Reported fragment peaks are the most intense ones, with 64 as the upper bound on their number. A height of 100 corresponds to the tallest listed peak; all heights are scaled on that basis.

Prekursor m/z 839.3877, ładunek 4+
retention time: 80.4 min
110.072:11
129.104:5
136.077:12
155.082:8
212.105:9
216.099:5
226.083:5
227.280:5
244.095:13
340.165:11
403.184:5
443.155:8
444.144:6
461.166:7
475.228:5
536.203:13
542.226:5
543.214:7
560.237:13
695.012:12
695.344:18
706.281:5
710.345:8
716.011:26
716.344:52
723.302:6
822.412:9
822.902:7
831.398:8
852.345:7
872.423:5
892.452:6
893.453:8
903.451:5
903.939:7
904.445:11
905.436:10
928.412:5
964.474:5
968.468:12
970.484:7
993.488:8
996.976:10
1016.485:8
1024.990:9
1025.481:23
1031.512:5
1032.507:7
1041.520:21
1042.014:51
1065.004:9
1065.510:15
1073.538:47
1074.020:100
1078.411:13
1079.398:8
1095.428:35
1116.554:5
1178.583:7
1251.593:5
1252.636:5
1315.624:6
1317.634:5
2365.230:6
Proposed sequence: SGNSDVYENEIPGGQ[Deamidated]YTNLHFQAHSM[Oxidation]GLGSK
Confidence in the match: 55%
Not ruled out: SGNSDVYENEIPGGQYTN[Deamidated]LHFQAHSM[Oxidation]GLGSK (25%); SGNSDVYENEIPGGQYTNLHFQAHSM[Oxidation]GLGSK selected as M+1 (15%)
Source protein: Pyruvate carboxylase, mitochondrial (PC, P11498)
Protein positions: 856-886
Fragment annotation, assuming the first: immonium H (110.072); y1-H2O (129.104); immonium Y (136.077); PG internal (155.082); PGG internal (212.105); TN internal (216.099); EN-H2O internal (226.083); EN internal (244.095); b5-H2O (443.155); b5-NH3 (444.144); b5 (461.166); YENE internal (536.203); b6-H2O (542.226); b6-NH3 (543.214); b6 (560.237); y7 (695.344); b7-NH3 (706.281); y20^3 (716.344); b7 (723.302); y15^2 (822.412); b8 (852.345); y9 (903.451); y16^2 (903.939); y16^2 isotope (904.445); y17^2 (968.468); y19-CH4SO^2 (993.488); y18^2 (996.976); y19-H2O^2 (1016.485); y19^2 (1025.481); y10 (1031.512); y20-CH4SO^2 (1042.014); y20-H2O^2 (1065.004); y20-NH3^2 (1065.510); y20^2 (1074.020); b10-NH3 (1078.411); b10 (1095.428); y11 (1178.583); y12 (1315.624)

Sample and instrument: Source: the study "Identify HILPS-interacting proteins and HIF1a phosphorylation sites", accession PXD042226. Sampled organism(s): Homo sapiens. The sample: material: RNA pull-down eluate; treatment: bait: biotinylated antisense HILPS RNA (control). Proteins were subjected to digestion with trypsin. Spectra were acquired by HCD fragmentation; the instrument was Q Exactive.